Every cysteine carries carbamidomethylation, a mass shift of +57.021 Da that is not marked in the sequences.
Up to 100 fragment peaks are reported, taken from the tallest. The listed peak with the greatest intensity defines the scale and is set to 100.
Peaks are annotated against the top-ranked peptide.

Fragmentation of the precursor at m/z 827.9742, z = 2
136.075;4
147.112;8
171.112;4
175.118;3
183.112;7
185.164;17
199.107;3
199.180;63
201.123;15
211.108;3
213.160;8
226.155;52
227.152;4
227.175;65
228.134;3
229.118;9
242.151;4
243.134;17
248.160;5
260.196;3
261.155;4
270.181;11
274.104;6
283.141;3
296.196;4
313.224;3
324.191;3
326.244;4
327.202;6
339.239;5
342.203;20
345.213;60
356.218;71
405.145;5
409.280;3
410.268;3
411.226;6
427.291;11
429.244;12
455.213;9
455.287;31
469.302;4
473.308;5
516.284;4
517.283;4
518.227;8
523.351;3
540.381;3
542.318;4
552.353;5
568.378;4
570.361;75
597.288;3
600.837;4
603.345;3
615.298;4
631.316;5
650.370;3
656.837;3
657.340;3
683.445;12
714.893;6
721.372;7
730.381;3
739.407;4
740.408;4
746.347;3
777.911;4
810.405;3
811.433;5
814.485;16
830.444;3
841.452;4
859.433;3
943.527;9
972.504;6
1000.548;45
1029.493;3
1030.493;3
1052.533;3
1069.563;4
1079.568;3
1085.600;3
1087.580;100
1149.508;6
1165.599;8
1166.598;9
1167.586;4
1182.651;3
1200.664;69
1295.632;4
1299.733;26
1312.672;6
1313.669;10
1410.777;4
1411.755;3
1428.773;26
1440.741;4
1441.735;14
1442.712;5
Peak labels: y1 at 147.112, y2 at 248.160, y3 at 345.213, y4 at 473.308, y5 at 570.361, y6 at 683.445, y7 at 814.485, y8 at 943.527, y9 at 1000.548, y10 at 1087.580, y11 at 1200.664, y11^2 at 600.837, y12 at 1299.733, y12^2 at 650.370, y13 at 1428.773, y13^2 at 714.893, b2 at 227.175, b3 at 356.218, b4 at 455.287, b9 at 972.504, b10 at 1085.600, b11 at 1182.651, y3-H2O at 327.202, y5-H2O at 552.353, y10-H2O at 1069.563, y13-H2O at 1410.777, y13-NH3 at 1411.755, a2 at 199.180, a4 at 427.291, internal PT-CO at 171.112, internal LS-H2O at 183.112, internal VL-CO at 185.164, internal PT at 199.107, internal LS at 201.123, internal EV-H2O at 211.108, internal VL at 213.160, internal PK at 226.155, internal EV at 229.118, internal LE at 243.134, internal SGE at 274.104, internal LEV-H2O at 324.191, internal LPK at 339.239, internal LEV at 342.203, internal SGEM at 405.145
Matches:
1) LLEVLSGEMLPKPTK (confidence 0.99)
PTMs: none | Calculated mass: 1653.9375 Da | Precursor error: -2.2 ppm | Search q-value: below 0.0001 | Source protein: Spectrin beta chain, erythrocytic (SPTB, P11277) | Location: 91-105

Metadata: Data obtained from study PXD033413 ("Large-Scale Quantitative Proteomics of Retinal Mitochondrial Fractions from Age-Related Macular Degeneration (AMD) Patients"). Source species: Homo sapiens. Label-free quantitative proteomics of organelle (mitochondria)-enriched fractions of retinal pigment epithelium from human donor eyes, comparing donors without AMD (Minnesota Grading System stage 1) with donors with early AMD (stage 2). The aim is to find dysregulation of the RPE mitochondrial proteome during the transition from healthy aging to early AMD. The sample was digested using trypsin. Spectra from Orbitrap Fusion Lumos.